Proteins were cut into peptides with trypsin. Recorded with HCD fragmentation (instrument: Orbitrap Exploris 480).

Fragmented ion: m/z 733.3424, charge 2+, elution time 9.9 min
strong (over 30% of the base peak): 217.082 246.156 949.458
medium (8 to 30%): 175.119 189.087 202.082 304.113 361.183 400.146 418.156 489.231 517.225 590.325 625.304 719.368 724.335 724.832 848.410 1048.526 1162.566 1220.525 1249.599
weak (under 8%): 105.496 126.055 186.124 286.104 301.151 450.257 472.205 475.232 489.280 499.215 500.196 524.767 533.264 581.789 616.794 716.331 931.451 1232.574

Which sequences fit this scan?
SESNVTEETKDAR (secure, 99%)

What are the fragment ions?
  175.119 y1
  246.156 y2
  361.183 y3
  489.280 y4
  590.325 y5
  719.368 y6
  848.410 y7
  949.458 y8
  475.232 y8++
  1048.526 y9
  524.767 y9++
  1162.566 y10
  581.789 y10++
  1249.599 y11
  625.304 y11++
  217.082 b2
  304.113 b3
  418.156 b4
  517.225 b5
  1220.525 b11
  931.451 y8-H2O
  1232.574 y11-NH3
  616.794 y11-NH3++
  286.104 b3-H2O
  400.146 b4-H2O
  499.215 b5-H2O
  500.196 b5-NH3
  189.087 a2
  489.231 a5
  724.335 prec-H2O++
  724.832 prec-NH3++
  202.082 internal SN
  301.151 internal SNV